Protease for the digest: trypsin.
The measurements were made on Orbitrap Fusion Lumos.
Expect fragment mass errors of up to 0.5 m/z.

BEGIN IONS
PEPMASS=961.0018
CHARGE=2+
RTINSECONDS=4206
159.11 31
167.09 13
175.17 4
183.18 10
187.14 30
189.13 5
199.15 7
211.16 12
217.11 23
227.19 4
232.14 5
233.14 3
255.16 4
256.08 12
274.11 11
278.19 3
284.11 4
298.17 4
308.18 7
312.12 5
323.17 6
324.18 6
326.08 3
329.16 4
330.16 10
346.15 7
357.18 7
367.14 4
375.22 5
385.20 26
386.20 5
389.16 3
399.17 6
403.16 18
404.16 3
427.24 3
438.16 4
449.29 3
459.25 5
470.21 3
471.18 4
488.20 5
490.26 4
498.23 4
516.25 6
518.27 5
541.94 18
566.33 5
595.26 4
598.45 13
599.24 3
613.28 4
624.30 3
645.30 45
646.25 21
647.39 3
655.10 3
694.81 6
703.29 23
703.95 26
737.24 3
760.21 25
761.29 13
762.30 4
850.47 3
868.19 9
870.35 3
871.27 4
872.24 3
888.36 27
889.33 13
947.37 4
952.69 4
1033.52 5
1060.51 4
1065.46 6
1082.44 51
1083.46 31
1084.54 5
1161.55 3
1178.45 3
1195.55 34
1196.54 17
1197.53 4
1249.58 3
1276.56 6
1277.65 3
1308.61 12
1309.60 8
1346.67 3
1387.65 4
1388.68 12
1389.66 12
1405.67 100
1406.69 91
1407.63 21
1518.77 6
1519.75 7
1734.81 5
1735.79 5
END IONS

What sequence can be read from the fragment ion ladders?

The 2+ precursor ion, m/z 961.0018, has neutral mass 1919.989 Da.

y ions, from the C-terminus, starting at water plus a proton (19.018):
y1 175.17: +156.15 = R
y2 232.14: +56.97 = G
y3 346.15: +114.01 = N
y4 459.25: +113.10 = L/I
y5 645.30: +186.05 = W
y7 888.36: +243.06 = a mass that would fit D + K/Q, or E + N, or G + W, or R + S
y8 1082.44: +194.08 = H(+57.02)
y9 1195.55: +113.11 = L/I
y10 1308.61: +113.06 = L/I
y11 1405.67: +97.06 = P
y12 1518.77: +113.10 = L/I
y14 1734.81: +216.04 = a mass that would fit D + T, or E + S
Gap between the last y ion and the whole peptide (MH+): 186.19 = a mass that would fit W, or A + D, or E + G, or S + V

From the N-terminus, the b series, with one proton (1.007) as its origin:
b(n) 187.14: +186.13 = a mass that would fit W, or A + D, or E + G, or S + V
b(n) 274.11: +86.97 = S
b(n) 403.16: +129.05 = E
b(n) 516.25: +113.09 = L/I
b(n) 613.28: +97.03 = P
b(n) 1033.52: +420.24 = a gap (residues unknown)
b(n) 1161.55: +128.03 = K/Q
b(n) 1276.56: +115.01 = D

Partial sequence: <186.13>SELPLLH[Carbamidomethyl](K/Q)DWLNGR. Leu and Ile weigh the same, so both are written L.

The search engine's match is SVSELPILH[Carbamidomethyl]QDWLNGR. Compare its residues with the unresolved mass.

Gap 186.13 -> SV (186.100)
The peptide's calculated mass is 1919.985 Da.

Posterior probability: 90%
Matched peaks: 175.17 (y1), 187.14 (b2), 232.14 (y2), 256.08 (b3-H2O), 274.11 (b3), 329.16 (y3-NH3), 346.15 (y3), 375.22 (a4), 385.20 (b4-H2O), 386.20 (b4-H2O isotope), 403.16 (b4), 404.16 (b4 isotope), 459.25 (y4), 488.20 (a5), 498.23 (b5-H2O), 516.25 (b5), 541.94 (y8^2+), 595.26 (b6-H2O), 598.45 (y9^2+), 613.28 (b6), 645.30 (y5), 646.25 (y5 isotope), 703.29 (y11^2+), 760.21 (y6 or y12^2+), 868.19 (y14^2+), 870.35 (y7-H2O), 871.27 (y7-NH3), 872.24 (y7-NH3 isotope), 888.36 (y7), 889.33 (y7 isotope), 1033.52 (b9), 1065.46 (y8-NH3), 1082.44 (y8), 1083.46 (y8 isotope), 1161.55 (b10), 1178.45 (y9-NH3), 1195.55 (y9), 1196.54 (y9 isotope), 1276.56 (b11), 1277.65 (b11 isotope), 1308.61 (y10), 1309.60 (y10 isotope), 1387.65 (y11-H2O), 1388.68 (y11-NH3), 1389.66 (y11-NH3 isotope), 1405.67 (y11), 1406.69 (y11 isotope), 1518.77 (y12), 1734.81 (y14), 1735.79 (y14 isotope)